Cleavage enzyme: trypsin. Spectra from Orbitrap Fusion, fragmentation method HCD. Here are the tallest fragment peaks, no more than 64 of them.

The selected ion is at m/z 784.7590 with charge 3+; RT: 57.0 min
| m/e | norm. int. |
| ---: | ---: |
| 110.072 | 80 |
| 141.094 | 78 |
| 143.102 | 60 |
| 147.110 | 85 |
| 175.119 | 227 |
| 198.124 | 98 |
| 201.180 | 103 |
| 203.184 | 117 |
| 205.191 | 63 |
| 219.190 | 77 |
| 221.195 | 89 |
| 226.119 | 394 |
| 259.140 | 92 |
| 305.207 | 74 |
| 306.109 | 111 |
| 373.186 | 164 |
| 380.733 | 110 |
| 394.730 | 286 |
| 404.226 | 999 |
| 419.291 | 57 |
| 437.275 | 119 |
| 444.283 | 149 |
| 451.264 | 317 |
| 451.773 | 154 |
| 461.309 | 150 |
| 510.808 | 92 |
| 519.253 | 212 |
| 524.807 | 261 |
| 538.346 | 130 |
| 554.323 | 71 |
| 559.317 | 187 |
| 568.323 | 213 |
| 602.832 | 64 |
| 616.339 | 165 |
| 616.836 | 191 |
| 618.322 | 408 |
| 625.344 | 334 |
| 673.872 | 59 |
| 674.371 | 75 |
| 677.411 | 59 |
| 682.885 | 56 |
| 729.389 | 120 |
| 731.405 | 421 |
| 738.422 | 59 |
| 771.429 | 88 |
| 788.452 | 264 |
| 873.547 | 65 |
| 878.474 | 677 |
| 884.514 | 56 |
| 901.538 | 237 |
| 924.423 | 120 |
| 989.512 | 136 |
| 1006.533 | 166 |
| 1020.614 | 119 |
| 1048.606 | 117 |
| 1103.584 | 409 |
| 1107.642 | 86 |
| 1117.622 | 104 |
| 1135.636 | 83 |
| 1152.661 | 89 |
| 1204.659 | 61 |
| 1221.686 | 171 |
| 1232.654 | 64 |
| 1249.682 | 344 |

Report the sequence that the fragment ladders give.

The precursor is at m/z 784.7590, its charge is 3+, and its neutral mass is 2351.255 Da.

y series (read from the C-terminus; start 19.018, water plus a proton):
y1 175.119: +156.101 = R
y? 404.226: +229.107 = tentatively Q + T, order unknown
y? 519.253: +115.027 = D
y? 618.322: +99.069 = V
y? 731.405: +113.083 = L/I
y? 878.474: +147.069 = F
y? 1006.533: +128.059 = Q
y? 1103.584: +97.051 = P
From: last y ion; to: whole peptide (MH+); difference: 1248.68 = unidentified residues

With a proton (1.007) as the starting point, the b ladder from the N-terminus reads:
b1 461.309: +460.302 = R with the terminal +304.21
b? 788.452: +327.143 = unidentified residues
b? 901.538: +113.086 = L/I
b? 1048.606: +147.068 = F
b? 1135.636: +87.030 = S
b? 1249.682: +114.046 = N

Reading, N- to C-terminus: [iTRAQ8plex]-R[327.143 Da]LFSNPQFLVD[229.107 Da]R (unresolved stretches are given as masses). L is written for L/I.

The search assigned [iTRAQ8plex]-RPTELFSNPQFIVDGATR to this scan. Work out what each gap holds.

327.143: PTE, 327.143 by calculation
229.107: GAT, 229.106 by calculation
Whole peptide: calculated 2351.254 Da, measured 2351.255.

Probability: 0.99
Marked peaks: 175.119 = y1 | 198.124 = int(PQ-CO) | 226.119 = int(PQ) | 259.140 = y2-NH3 | 373.186 = int(PQF) | 394.730 = b4^2 | 404.226 = y4 | 461.309 = b1 | 519.253 = y5 | 524.807 = b6^2 | 559.317 = b7-H2O^2 | 568.323 = b7^2 | 616.339 = b8-H2O^2 | 616.836 = b8-NH3^2 | 618.322 = y6 | 625.344 = b8^2 | 673.872 = b9^2 | 674.371 = b9^2 M+1 | 729.389 = b10-NH3^2 | 731.405 = y7 | 771.429 = b4-NH3 | 788.452 = b4 | 873.547 = a5 | 878.474 = y8 | 884.514 = b5-NH3 | 901.538 = b5 | 989.512 = y9-NH3 | 1006.533 = y9 | 1020.614 = a6 | 1048.606 = b6 | 1103.584 = y10 | 1107.642 = a7 | 1117.622 = b7-H2O | 1135.636 = b7 | 1221.686 = a8 | 1232.654 = b8-NH3 | 1249.682 = b8